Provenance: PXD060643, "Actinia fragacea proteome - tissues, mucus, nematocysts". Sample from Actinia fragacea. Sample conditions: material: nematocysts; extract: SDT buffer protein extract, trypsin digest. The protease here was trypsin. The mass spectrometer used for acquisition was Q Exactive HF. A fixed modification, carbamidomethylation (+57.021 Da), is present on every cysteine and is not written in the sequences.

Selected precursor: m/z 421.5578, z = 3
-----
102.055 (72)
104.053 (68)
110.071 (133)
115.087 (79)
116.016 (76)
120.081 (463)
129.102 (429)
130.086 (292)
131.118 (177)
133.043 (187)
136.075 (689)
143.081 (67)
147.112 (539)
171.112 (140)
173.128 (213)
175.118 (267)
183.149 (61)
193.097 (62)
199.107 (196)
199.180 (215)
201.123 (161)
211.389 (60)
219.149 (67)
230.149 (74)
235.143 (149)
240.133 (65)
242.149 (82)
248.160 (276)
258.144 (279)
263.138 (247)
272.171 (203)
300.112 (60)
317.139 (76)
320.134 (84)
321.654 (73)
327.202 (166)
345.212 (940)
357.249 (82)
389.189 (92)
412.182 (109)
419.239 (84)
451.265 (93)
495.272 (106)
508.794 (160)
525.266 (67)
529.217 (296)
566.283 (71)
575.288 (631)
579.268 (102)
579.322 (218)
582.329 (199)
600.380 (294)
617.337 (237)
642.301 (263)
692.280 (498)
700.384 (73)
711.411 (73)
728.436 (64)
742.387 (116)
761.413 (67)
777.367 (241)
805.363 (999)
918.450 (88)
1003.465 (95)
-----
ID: ICRPDYIPTK
Conf.: very strong, 99%
Mods: only the fixed ones
Intensity explained: 52%
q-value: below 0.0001
Protein match: Guanine nucleotide-binding protein subunit alpha-12-like (LOC116298423, A0A6P8I5V9)
Position in protein: 166-175
Precursor neutral mass: 1261.652 Da
Residues the ladder does not order: R3-D5
Fragment annotation:
147.112: y1
248.160: y2
345.212: y3
495.272: y8²⁺
575.288: y9²⁺
642.301: b5
321.654: b5²⁺
805.363: b6
918.450: b7
129.102: y1-H2O
130.086: y1-NH3
230.149: y2-H2O
327.202: y3-H2O
566.283: y9-H2O²⁺
777.367: a6
171.112: int. PT-CO
199.107: int. PT
317.139: int. CR
529.217: int. CRPD
133.043: immonium C(cam)
136.075: immonium Y